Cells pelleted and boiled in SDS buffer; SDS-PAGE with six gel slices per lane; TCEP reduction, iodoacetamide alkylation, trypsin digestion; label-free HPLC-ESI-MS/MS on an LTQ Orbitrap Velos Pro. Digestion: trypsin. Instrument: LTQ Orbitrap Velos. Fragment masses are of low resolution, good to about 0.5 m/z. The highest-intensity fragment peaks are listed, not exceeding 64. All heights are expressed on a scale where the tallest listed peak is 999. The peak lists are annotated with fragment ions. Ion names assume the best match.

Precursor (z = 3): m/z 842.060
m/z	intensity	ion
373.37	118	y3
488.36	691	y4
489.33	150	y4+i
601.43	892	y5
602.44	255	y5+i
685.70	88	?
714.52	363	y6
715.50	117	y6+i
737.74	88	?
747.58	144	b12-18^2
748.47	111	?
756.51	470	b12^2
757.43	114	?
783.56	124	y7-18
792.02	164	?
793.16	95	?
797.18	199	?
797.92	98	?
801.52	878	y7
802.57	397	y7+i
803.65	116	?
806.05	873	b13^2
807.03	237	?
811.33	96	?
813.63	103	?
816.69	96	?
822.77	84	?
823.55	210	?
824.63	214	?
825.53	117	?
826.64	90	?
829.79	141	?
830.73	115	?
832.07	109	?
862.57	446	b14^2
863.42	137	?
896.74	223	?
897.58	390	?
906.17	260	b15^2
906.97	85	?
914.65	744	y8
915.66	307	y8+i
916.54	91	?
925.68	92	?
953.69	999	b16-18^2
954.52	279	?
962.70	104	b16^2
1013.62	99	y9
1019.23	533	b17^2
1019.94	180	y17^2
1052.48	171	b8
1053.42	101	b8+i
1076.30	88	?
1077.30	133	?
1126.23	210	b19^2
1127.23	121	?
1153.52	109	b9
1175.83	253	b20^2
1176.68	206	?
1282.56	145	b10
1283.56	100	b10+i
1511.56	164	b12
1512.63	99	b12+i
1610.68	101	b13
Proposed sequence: C(pyrocam)DNLQHWDTENDVLSLLDVVR (70%)